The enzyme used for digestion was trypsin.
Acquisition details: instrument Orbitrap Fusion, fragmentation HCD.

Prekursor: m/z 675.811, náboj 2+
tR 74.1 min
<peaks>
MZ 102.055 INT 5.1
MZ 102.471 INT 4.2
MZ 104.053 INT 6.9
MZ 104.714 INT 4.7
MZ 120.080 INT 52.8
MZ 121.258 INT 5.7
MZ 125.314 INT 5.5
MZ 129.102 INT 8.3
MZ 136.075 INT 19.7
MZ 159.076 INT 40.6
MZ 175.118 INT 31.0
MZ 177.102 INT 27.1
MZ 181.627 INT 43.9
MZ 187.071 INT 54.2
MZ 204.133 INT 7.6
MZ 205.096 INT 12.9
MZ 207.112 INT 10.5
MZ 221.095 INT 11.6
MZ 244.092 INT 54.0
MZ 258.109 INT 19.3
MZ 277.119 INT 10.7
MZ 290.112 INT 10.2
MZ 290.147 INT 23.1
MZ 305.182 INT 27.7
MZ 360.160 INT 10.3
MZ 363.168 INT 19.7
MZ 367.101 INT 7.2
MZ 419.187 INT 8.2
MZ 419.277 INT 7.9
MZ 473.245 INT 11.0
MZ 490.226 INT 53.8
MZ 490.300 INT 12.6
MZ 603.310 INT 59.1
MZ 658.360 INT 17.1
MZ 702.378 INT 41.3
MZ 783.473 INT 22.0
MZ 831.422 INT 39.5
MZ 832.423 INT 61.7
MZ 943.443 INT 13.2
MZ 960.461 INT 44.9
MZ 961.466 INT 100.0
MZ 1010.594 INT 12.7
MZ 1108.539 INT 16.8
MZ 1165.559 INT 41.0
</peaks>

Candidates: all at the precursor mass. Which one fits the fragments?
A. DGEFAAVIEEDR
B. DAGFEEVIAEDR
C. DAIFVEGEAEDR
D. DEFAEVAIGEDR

Choice B (DAGFEEVIAEDR). The matched b and y ions number 4 for A, 10 for B, 5 for C and 3 for D.

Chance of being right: 99%
Matched peaks: y1 175.118, y2 290.147, y3 419.187, y4 490.226, y5 603.310, y6 702.378, y7 831.422, y8 960.461, b2 187.071, b3 244.092, y8-NH3 943.443, a2 159.076, internal-GF-CO 177.102, internal-GF 205.096, internal-FE 277.119, imm E 102.055, imm F 120.080